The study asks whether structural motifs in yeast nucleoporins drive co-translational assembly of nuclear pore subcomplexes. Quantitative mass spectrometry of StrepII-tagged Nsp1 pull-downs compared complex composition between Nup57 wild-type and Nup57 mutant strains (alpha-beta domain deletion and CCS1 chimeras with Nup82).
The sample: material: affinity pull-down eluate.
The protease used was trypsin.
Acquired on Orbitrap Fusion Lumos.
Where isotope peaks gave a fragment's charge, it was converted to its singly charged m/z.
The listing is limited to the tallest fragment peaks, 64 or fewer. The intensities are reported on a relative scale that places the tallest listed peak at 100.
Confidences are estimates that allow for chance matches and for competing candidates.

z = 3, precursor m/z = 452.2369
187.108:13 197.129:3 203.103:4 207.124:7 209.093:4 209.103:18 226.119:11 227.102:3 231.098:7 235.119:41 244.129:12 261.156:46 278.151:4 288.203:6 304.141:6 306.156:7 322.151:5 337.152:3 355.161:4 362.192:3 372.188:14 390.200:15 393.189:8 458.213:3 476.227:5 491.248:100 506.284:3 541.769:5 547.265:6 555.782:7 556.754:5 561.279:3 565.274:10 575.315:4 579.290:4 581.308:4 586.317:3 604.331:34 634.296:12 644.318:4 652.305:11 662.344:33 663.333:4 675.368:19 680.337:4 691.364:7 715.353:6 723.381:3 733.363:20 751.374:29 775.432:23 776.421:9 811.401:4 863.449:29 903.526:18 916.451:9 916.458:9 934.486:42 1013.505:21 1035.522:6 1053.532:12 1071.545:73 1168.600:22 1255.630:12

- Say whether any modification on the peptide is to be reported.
  No modifications to list.

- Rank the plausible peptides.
  VSPHASTAITENK - firm

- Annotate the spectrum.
  187.108: b2; 203.103: internal TE-CO; 207.124: internal PH-CO; 209.103: internal HA; 231.098: internal TE; 235.119: internal PH; 244.129: y2-NH3; 261.156: y2; 304.141: internal SPH-H2O; 306.156: internal PHA; 322.151: internal SPH; 372.188: y3-H2O; 390.200: y3; 393.189: internal SPHA; 491.248: y4; 561.279: b6-H2O; 565.274: internal PHASTA; 579.290: b6; 586.317: y5-H2O; 604.331: y5; 675.368: y6; 680.337: b7; 723.381: a8; 733.363: b8-H2O; 751.374: b8; 776.421: y7; 863.449: y8; 934.486: y9; 1053.532: y10-H2O; 1071.545: y10; 1168.600: y11; 1255.630: y12

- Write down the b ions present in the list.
  b2, b6, b7 and b8.

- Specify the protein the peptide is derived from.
  Serine/threonine-protein kinase AKL1 (AKL1, P38080), residues 996 to 1008.

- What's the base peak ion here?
  At m/z 491.248 the ion is y4, which denotes the last 4 residues (TENK), charge 1+.

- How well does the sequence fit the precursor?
  Referenced to the computed m/z of 452.2369, the error is 0.0 ppm.